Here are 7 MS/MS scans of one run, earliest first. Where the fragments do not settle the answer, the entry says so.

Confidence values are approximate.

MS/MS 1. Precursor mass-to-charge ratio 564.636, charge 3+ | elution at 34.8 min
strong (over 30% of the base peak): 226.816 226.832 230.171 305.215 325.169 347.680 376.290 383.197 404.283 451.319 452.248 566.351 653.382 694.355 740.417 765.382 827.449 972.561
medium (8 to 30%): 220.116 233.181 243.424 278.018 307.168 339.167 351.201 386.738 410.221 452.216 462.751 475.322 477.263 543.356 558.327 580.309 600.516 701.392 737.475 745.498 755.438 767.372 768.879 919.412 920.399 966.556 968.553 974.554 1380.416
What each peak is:
305.22	whole tag
451.32	y1
452.25	b1
566.35	y2
580.31	b2
653.38	y3
694.36	b3
701.39	b4-CH4SO
740.42	y4
765.38	b4
827.45	y5
Assignment: (+304.21)-M(+15.99)QNAVSSSDK(+304.21) isolated at M+1, very strong, 99%
Mods: a TMTpro tag on the N-terminus, oxidation on M1 and a TMTpro tag on K10
Calculated mass: 1689.8853 Da
Cleavages seen: 9 of 9
Organism: Bdellovibrio bacteriovorus
Measured neutral mass: 1690.886 Da (M+1 peak)

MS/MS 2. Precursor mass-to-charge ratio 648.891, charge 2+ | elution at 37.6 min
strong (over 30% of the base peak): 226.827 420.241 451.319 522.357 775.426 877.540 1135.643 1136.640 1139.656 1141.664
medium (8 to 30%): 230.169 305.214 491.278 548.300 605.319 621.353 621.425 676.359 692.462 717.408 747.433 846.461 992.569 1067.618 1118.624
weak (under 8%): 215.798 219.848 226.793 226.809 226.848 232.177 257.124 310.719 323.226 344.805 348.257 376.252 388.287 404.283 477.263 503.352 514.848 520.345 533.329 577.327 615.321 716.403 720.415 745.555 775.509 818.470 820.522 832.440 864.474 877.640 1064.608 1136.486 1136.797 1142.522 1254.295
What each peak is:
257.12	internal GQA
305.21	whole tag
420.24	b1
451.32	y1
477.26	b2
522.36	y2
577.33	a3
605.32	b3
621.43	y3
676.36	b4
692.46	y4
747.43	a5
775.43	b5
818.47	a6
820.52	y5
846.46	b6
877.54	y6
Assignment: (+304.21)-N(+0.98)GQAVAK(+304.21), very strong, 99%
Mods: a TMTpro tag on the N-terminus, deamidation on N1 and a TMTpro tag on K7
Calculated mass: 1295.7694 Da
Cleavages seen: 6 of 6
Organism: Bdellovibrio bacteriovorus
Measured neutral mass: 1295.767 Da

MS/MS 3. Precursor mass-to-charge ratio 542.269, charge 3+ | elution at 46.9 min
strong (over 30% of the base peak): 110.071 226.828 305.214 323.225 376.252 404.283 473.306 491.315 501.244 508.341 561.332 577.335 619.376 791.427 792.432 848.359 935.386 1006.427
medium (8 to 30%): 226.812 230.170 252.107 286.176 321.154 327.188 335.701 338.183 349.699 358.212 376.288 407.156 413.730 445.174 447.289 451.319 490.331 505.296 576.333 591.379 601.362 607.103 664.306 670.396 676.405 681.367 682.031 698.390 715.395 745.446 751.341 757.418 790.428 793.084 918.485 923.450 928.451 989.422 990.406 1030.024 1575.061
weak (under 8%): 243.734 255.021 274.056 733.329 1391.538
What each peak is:
305.21	whole tag
321.15	y2-NH3
338.18	y2
376.29	a1
404.28	b1
473.31	b2-H2O
491.32	b2
501.24	y3
591.38	a3
601.36	b3-H2O
619.38	b3
664.31	y4
733.33	y5-H2O
751.34	y5
848.36	y6
935.39	y7
1006.43	y8
Assignment: (+304.21)-VSQASD(-18.01)SYYYR, moderate, 75%; else (+304.21)-VSQAS(-18.01)DSYYYR, very weak, 10%; else something unlisted, very weak, 15%
These differ only in where the modification sits.
Measured neutral mass: 1623.785 Da

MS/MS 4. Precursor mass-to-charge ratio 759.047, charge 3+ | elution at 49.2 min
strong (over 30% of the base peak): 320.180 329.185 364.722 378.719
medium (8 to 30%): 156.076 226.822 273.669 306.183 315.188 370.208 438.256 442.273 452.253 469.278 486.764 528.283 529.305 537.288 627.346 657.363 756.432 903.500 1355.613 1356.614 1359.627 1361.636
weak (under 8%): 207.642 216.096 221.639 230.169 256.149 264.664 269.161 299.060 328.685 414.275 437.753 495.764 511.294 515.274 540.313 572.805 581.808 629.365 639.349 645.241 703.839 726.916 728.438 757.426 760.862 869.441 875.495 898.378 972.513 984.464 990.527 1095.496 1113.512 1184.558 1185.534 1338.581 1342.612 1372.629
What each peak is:
156.08	y1
216.10	internal SQ
221.64	b1++
256.15	b2-H2O++
269.16	y2
320.18	b3-H2O++
329.19	b3++
370.21	y3
378.72	b4++
414.28	a1
442.27	b1
452.25	b5++
469.28	y4
486.76	b6-H2O++
495.76	b6++
511.29	b2-H2O
529.31	b2
537.29	b7-H2O++
540.31	y5
572.81	b8-H2O++
581.81	b8++
627.35	y6
629.37	a3
639.35	b3-H2O
657.36	b3
703.84	b10++
728.44	a4
756.43	b4
760.86	b11++
869.44	y8
903.50	b5
972.51	b6-H2O
984.46	y9
990.53	b6
1095.50	y10-H2O
1113.51	y10
1184.56	y11
1355.61	y13-NH3
1356.61	y13-NH3 isotope
1372.63	y13
Assignment: (+304.21)-HSQVFSTAEDNQSAVTIH, very strong, 99%
Mods: a TMTpro tag on the N-terminus
Calculated mass: 2274.1201 Da
Cleavages seen: 17 of 17
Measured neutral mass: 2274.119 Da
Cleavage: one end was not made by the enzyme

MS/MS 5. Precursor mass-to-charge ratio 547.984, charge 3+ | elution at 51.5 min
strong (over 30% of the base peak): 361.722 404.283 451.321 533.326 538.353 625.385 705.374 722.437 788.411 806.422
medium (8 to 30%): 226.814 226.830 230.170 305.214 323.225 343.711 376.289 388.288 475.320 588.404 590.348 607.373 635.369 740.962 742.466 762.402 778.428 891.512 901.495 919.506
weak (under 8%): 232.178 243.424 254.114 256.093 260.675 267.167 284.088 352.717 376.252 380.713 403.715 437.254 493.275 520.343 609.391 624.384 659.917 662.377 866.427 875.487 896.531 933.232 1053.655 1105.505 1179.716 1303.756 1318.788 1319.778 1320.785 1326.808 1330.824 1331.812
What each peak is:
260.68	y2-H2O++
305.21	whole tag
352.72	y4-H2O++
361.72	y4++
376.29	a1
404.28	b1
451.32	y1
520.34	y2-H2O
533.33	b2
538.35	y2
590.35	b3
607.37	y3-H2O
625.39	y3
705.37	b4
722.44	y4
778.43	a5
788.41	b5-H2O
806.42	b5
891.51	a6
901.50	b6-H2O
919.51	b6
Assignment: (+304.21)-VEGDTLPSSK(+304.21) isolated at M+1, very strong, 99%
Mods: a TMTpro tag on the N-terminus and a TMTpro tag on K10
Calculated mass: 1639.9278 Da
Cleavages seen: 9 of 9
Measured neutral mass: 1640.930 Da (M+1 peak)

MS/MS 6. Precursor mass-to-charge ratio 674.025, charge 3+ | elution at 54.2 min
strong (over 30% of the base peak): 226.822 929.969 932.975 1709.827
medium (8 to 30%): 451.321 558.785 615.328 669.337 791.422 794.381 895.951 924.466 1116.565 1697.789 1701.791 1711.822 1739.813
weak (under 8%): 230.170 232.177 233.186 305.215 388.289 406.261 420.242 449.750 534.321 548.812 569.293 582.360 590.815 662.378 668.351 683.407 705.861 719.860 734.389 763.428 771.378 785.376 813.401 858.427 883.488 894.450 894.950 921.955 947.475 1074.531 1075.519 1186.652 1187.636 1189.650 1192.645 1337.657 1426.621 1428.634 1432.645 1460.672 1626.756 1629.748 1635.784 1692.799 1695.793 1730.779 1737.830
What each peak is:
305.22	whole tag
406.26	b1
451.32	y1
534.32	b2
558.79	y7++
582.36	y2
615.33	y8++
662.38	b3
668.35	precursor-NH3+++
683.41	y3
763.43	a4
791.42	b4
1116.57	y7
1337.66	b9
Assignment: (+304.21)-TQQEIPNAETMK(+304.21) plus a sodium ion in place of a proton (+21.982 Da), site not determined, strong, 90%
Measured neutral mass: 2019.053 Da

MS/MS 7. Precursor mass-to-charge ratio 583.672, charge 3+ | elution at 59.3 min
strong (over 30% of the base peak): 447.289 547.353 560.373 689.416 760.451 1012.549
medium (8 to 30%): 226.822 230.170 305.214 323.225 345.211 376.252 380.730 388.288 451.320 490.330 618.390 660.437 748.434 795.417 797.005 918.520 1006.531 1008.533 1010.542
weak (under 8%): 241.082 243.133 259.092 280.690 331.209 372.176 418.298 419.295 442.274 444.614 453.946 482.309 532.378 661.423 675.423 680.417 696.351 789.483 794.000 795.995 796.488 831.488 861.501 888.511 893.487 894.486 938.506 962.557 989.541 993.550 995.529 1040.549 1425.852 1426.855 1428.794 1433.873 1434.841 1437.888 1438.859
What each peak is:
241.08	y2-H2O
259.09	y2
305.21	whole tag
372.18	y3
376.25	b1
419.30	a2
447.29	b2
532.38	a3
547.35	internal GGK(+304.21)
560.37	b3
618.39	internal AGGK(+304.21)
660.44	internal GGK(+304.21)I
661.42	a4
680.42	b9-H2O++
689.42	b4
760.45	b5
831.49	b6
861.50	y5
888.51	b7
918.52	y6
Assignment: (+304.21)-AAIEAAGGK(+304.21)IE(-18.01)E, weak, 45%; else (+304.21)-AAIEAAGGK(+304.21)IEE(-18.01), weak, 45%
These differ only in where the modification sits.
Measured neutral mass: 1747.994 Da

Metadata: Proteins were proteolysed with trypsin. What were the spectra measured on? Orbitrap Fusion Lumos.